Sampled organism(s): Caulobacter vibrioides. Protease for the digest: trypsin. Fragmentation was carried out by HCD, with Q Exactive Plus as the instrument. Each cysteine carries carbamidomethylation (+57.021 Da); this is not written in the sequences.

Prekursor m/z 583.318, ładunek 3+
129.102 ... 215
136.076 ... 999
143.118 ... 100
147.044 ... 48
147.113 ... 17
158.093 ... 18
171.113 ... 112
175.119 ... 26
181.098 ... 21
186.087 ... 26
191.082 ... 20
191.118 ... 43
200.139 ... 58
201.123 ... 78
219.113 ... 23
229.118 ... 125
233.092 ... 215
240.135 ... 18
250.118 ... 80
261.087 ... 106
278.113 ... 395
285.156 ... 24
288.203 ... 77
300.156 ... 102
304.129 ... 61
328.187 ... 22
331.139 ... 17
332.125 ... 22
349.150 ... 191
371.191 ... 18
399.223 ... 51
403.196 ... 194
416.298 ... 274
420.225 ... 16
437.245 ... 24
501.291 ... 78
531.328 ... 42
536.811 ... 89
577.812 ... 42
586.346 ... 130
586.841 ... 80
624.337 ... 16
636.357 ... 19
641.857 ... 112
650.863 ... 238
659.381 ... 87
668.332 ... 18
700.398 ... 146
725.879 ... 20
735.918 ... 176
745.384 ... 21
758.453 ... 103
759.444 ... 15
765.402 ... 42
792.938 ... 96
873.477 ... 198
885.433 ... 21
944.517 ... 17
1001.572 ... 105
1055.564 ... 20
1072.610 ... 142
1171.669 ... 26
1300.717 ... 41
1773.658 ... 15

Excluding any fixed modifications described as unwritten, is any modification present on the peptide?
No modification to report.

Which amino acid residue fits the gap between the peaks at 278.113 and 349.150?
Observed difference: 71.037. Matching residue: alanine (A). Residue mass: 71.037.

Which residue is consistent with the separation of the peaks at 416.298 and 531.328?
The separation is 115.030, consistent with aspartate (D) at residue mass 115.027.

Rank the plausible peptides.
YNAVEVAKDVQDLRK (prob. 0.99)

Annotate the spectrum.
m/z 147.113: y1
m/z 416.298: y3
m/z 531.328: y4
m/z 659.381: y5
m/z 758.453: y6
m/z 873.477: y7
m/z 437.245: y7 2+
m/z 1001.572: y8
m/z 501.291: y8 2+
m/z 1072.610: y9
m/z 536.811: y9 2+
m/z 1171.669: y10
m/z 586.346: y10 2+
m/z 1300.717: y11
m/z 650.863: y11 2+
m/z 700.398: y12 2+
m/z 735.918: y13 2+
m/z 792.938: y14 2+
m/z 278.113: b2
m/z 349.150: b3
m/z 129.102: y1-H2O
m/z 200.139: y3-NH3 2+
m/z 641.857: y11-H2O 2+
m/z 261.087: b2-NH3
m/z 331.139: b3-H2O
m/z 332.125: b3-NH3
m/z 250.118: a2
m/z 143.118: AV-CO internal
m/z 158.093: NA-CO internal
m/z 171.113: AV internal
m/z 186.087: NA internal
m/z 201.123: VE-CO internal
m/z 229.118: VE internal
m/z 285.156: NAV internal
m/z 300.156: AVE internal
m/z 328.187: VEV internal
m/z 399.223: AVEV internal
m/z 136.076: imm Y